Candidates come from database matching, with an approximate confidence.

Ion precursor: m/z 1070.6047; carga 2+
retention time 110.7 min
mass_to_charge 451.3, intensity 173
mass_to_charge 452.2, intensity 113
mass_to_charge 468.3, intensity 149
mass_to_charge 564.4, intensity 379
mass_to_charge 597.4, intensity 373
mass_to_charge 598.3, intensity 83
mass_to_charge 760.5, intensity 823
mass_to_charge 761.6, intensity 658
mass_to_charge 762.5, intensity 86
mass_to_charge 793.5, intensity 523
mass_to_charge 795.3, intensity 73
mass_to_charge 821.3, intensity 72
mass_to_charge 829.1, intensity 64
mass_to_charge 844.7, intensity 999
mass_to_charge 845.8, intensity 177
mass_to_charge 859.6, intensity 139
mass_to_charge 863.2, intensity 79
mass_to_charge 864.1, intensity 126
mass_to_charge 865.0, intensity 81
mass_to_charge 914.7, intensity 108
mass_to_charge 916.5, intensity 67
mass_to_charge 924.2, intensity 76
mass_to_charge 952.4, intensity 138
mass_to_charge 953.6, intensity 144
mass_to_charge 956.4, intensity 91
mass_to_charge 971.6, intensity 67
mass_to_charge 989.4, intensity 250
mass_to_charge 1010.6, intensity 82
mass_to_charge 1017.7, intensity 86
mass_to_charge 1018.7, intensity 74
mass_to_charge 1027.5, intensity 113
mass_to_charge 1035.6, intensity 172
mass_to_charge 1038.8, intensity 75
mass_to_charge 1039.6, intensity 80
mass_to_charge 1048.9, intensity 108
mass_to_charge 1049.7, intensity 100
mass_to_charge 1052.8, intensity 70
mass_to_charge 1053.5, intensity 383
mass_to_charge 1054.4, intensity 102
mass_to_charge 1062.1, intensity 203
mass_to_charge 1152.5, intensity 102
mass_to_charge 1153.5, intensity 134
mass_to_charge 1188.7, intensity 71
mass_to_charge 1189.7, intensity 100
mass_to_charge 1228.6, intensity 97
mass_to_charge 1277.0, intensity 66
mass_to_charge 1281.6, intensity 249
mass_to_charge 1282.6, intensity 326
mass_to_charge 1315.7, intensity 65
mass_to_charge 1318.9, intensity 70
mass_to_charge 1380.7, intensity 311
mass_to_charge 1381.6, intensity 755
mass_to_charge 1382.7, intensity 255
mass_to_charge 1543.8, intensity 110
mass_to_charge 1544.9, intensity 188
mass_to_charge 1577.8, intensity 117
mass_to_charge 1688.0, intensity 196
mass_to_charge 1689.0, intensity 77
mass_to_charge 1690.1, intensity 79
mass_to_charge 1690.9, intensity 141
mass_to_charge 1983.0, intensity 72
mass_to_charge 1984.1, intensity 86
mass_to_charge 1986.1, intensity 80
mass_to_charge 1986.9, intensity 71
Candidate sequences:
  [TMTpro]-YEPEETVEVPVLK[TMTpro], probability 99%
Mods: a TMTpro tag on the N-terminus and a TMTpro tag on K13 | Molecular formula: C86[13C]14H160N16[15N]4O30 | Mass error: -0.6 ppm | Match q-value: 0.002 | Protein: Protein Spindly (SPDL1, Q96EA4) | Position in protein: 438-450 | Measured neutral mass: 2139.195 Da
What each peak is:
451.3  y1+
564.4  y2+
760.5  y4+
859.6  y5+
1188.7  y8+
1543.8  y11+
468.3  b1+
597.4  b2+
952.4  b5+
1053.5  b6+
1152.5  b7+
1281.6  b8+
1380.7  b9+
971.6  y6-NH3+
795.3  a4+
598.3  b2+ isotope
1054.4  b6+ isotope

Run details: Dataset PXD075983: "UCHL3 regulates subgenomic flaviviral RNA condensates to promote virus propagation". The sample was prepared from Homo sapiens. Biotin-labelled proteins captured on streptavidin magnetic beads, eluted by boiling, digested, TMT labelled, peptides fractionated; LC-MS/MS on Q Exactive Orbitrap. The sample: strain: HEK293; material: streptavidin pulldown of cell lysate; extract: biotinylated proteins (BASU proximity labelling, streptavidin enrichment); mixed conditions: ZIKV sfRNA-BoxB or control RNA motif, Zika virus or mock infection. The enzyme used for digestion was trypsin. The spectra come from Q Exactive HF, and fragmentation was by CID. Fragment tolerance: 0.5 m/z.